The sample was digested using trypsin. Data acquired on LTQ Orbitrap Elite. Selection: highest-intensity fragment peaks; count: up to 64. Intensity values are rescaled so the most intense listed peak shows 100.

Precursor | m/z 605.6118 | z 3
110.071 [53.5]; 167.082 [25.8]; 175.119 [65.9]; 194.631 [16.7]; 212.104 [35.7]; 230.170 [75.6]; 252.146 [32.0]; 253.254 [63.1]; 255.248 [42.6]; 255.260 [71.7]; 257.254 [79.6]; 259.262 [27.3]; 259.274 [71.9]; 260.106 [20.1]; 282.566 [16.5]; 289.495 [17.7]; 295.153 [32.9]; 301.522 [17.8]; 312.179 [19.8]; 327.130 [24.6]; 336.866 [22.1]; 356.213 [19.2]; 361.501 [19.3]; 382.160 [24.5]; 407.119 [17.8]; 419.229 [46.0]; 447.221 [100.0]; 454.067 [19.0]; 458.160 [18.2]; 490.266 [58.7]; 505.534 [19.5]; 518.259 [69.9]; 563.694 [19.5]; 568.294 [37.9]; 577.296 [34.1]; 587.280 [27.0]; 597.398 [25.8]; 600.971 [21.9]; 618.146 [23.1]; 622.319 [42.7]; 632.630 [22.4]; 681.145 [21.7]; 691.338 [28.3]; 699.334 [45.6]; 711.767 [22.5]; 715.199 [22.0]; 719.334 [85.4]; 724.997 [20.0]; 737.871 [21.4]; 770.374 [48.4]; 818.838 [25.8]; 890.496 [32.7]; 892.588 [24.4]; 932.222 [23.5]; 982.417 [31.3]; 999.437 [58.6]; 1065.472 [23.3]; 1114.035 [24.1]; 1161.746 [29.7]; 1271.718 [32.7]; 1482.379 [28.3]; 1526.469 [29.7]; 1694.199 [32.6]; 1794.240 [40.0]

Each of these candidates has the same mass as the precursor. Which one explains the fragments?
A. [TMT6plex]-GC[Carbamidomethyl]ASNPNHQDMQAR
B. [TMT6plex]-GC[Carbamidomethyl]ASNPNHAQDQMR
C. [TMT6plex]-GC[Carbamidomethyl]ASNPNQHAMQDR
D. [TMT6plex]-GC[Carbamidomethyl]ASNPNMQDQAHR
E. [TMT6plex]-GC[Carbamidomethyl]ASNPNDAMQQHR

Choose E, [TMT6plex]-GC[Carbamidomethyl]ASNPNDAMQQHR.

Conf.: 0.99
Peak identities:
Imm-H	110.071
y1	175.119
whole tag	230.170
y2-NH3	295.153
y2	312.179
internal-PND	327.130
a2	419.229
b2	447.221
a3	490.266
b3	518.259
y4	568.294
b4-H2O	587.280
a5	691.338
y5	699.334
b5	719.334
y6	770.374
y8-NH3	982.417
y8	999.437